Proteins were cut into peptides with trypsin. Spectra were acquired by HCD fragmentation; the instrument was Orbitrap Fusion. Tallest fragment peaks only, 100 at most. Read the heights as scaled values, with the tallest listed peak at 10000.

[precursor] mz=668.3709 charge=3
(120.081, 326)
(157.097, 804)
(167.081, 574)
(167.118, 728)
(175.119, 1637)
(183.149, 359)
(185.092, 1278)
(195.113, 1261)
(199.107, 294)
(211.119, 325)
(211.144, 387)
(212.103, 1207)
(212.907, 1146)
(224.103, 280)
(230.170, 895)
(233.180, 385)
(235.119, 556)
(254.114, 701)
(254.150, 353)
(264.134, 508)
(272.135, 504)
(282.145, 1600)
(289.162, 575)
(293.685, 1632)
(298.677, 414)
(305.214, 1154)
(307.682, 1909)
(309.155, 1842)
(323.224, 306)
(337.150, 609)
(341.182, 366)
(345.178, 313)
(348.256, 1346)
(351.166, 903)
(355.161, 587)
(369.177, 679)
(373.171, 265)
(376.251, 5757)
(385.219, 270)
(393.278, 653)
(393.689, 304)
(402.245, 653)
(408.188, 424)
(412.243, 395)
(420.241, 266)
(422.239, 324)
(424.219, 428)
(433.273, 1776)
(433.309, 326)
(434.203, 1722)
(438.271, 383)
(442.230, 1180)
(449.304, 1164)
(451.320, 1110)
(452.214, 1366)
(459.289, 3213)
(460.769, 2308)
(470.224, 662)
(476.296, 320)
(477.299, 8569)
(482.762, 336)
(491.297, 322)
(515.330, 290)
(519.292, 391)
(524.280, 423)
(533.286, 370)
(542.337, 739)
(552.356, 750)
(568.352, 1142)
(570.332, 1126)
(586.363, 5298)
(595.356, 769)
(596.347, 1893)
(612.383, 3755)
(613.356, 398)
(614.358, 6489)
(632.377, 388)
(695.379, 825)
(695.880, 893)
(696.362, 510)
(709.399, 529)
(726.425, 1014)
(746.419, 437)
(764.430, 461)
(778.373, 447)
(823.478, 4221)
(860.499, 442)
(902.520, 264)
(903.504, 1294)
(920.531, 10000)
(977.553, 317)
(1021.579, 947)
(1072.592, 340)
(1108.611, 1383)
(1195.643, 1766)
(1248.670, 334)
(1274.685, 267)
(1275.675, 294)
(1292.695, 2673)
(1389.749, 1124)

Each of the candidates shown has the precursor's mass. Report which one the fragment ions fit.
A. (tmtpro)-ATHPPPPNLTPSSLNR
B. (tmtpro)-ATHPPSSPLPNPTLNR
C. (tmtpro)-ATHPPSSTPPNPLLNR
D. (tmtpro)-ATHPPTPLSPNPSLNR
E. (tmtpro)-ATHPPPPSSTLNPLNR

C
For the b and y ions, the match counts are 11 for A, 13 for B, 21 for C, 12 for D and 13 for E.

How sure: 99%
Ion assignments: 157.097 PS-CO internal, 167.081 PS-H2O internal, 167.118 PP-CO internal, 175.119 y1, 183.149 PL-CO internal, 185.092 PS internal, 195.113 PP internal, 199.107 TP internal, 211.144 PL internal, 212.103 PN internal, 235.119 HP internal, 264.134 PPS-H2O internal, 272.135 y2-NH3, 282.145 PPS internal, 289.162 y2, 298.677 b3-H2O(2+), 305.214 intact tag, 307.682 b3(2+), 309.155 PPN internal, 348.256 a1, 369.177 PPSS internal, 373.171 PSST internal, 376.251 b1, 385.219 y3-NH3, 402.245 y3, 412.243 y7(2+), 422.239 PNPL internal, 438.271 NPLL internal, 449.304 a2, 459.289 b2-H2O, 460.769 y8(2+), 470.224 PPSST internal, 477.299 b2, 482.762 b7-H2O(2+), 515.330 y4, 519.292 PPNPL internal, 533.286 b8-H2O(2+), 586.363 a3, 595.356 y5-NH3, 596.347 b3-H2O, 612.383 y5, 614.358 b3, 632.377 PPNPLL internal, 695.379 y13(2+), 695.880 y13(2+) M+1, 696.362 b11(2+), 709.399 y6-NH3, 726.425 y6, 823.478 y7, 903.504 y8-NH3, 920.531 y8, 1021.579 y9, 1108.611 y10, 1195.643 y11, 1274.685 y12-H2O, 1275.675 y12-NH3, 1292.695 y12, 1389.749 y13